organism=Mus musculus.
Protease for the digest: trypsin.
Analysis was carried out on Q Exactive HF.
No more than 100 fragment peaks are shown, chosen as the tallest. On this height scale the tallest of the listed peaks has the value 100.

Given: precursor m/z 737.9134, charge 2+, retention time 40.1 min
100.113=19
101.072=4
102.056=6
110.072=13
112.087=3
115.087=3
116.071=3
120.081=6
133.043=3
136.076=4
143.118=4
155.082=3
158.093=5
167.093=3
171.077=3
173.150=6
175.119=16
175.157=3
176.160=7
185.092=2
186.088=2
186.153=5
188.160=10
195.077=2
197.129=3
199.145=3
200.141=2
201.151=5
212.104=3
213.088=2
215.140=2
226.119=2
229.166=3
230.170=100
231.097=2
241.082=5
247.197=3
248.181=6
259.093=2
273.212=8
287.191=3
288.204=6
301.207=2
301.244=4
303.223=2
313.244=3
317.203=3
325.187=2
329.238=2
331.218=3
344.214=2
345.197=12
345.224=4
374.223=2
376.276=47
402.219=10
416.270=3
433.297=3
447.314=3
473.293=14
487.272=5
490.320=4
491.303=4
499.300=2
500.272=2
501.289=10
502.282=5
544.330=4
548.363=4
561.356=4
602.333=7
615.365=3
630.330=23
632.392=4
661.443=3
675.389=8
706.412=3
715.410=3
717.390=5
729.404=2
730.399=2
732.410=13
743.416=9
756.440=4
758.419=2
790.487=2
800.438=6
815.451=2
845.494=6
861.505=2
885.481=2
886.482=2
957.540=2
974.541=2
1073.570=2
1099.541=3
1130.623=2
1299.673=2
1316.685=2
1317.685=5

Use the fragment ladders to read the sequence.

Precursor neutral mass is 1473.812 Da (m/z 737.9134, charge state 2+).

y series, read from the C-terminus, beginning at water plus a proton (19.018):
y1 376.276: +357.258 = K(+229.16)
y2 491.303: +115.027 = D
y4 675.389: +184.086 = perhaps P + S (order unknown)
y5 732.410: +57.021 = G
y6 845.494: +113.084 = L/I
y7 974.541: +129.047 = E
y ion 1130.623: +156.082 = perhaps R, or G + V (order unknown)
What remains between the final y ion and the whole peptide (MH+)? 344.20 = D with the terminal +229.16

b series (read from the N-terminus; start 1.007, a proton):
b1 345.197: +344.190 = D with the terminal +229.16
b2 402.219: +57.022 = G
b3 501.289: +99.070 = V
b4 630.330: +129.041 = E
b5 743.416: +113.086 = L/I
b6 800.438: +57.022 = G
b ion 1099.541: +299.103 = a gap of unknown composition
End of the b ladder to MH+ - H2O: 357.27 = K(+229.16)

That gives [+229.1629]-DGVELG<gap 184.086>DK[+229.1629]; these steps do not settle the rest. I and L are not distinguished.

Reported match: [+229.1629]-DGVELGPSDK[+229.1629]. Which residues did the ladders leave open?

184.086 Da is PS, whose residues add up to 184.085.
Whole peptide: calculated 1473.808 Da, measured 1473.812.

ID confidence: 99%
Peak assignments: 102.056 immonium E; 230.170 whole tag; 317.203 a1; 345.197 b1; 374.223 a2; 376.276 y1; 402.219 b2; 473.293 a3; 491.303 y2; 501.289 b3; 602.333 a4; 630.330 b4; 675.389 y4; 729.404 precursor-NH3++; 732.410 y5; 743.416 b5; 800.438 b6; 845.494 y6; 974.541 y7; 1099.541 b9; 1130.623 y9